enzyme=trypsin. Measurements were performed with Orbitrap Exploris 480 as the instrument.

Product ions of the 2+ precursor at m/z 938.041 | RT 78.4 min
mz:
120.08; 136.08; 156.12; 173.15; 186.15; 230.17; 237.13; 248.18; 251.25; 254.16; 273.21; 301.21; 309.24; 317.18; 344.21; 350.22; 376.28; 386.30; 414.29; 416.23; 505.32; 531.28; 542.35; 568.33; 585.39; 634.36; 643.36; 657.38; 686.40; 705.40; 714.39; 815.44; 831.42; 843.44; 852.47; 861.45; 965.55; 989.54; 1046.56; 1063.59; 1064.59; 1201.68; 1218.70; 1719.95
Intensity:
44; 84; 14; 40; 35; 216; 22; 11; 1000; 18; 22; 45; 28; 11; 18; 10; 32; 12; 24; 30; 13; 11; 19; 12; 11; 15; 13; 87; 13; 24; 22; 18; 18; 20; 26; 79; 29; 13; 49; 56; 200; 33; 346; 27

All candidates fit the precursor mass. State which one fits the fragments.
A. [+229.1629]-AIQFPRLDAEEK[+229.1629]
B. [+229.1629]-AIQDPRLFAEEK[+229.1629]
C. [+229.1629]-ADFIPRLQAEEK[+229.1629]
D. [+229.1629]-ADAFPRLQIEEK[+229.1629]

B

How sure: firm
Labelled peaks:
* 376.28 = y1 +K[+229.1629]
* 505.32 = y2 +E
* 634.36 = y3 +E
* 705.40 = y4 +A
* 852.47 = y5 +F
* 965.55 = y6 +L
* 1218.70 = y8 +PR
* 301.21 = b1 +[+229.1629]-A
* 414.29 = b2 +I
* 542.35 = b3 +Q
* 657.38 = b4 +D
* 1201.68 = y8-NH3
* 273.21 = a1
* 386.30 = a2
* 120.08 = imm(F)
* 230.17 = whole tag